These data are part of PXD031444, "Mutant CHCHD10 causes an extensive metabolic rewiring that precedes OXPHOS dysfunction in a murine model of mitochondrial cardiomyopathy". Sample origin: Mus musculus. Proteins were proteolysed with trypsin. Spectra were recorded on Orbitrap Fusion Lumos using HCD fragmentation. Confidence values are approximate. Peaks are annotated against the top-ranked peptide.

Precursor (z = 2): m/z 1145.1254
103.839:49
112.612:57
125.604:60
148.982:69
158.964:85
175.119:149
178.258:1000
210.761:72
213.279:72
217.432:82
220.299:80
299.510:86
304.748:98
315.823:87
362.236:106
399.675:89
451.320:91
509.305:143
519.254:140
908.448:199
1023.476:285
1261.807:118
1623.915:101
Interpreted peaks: y8 at 1023.476 | y7 at 908.448 | y1 at 175.119 | b2 at 509.305 | y4 at 519.254 | b1 at 362.236
Possible sequences:
1. [+304.2071]-GFPIK[+304.2071]DDFLEQSER (prob. 0.90)
PTMs: a TMTpro tag on the N-terminus and a TMTpro tag on K5
Theoretical neutral mass: 2288.2298 Da
Error: +2.8 ppm
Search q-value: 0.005
Protein match: Alpha-2-antiplasmin (Serpinf2, Q61247)
Protein's organism: Mus musculus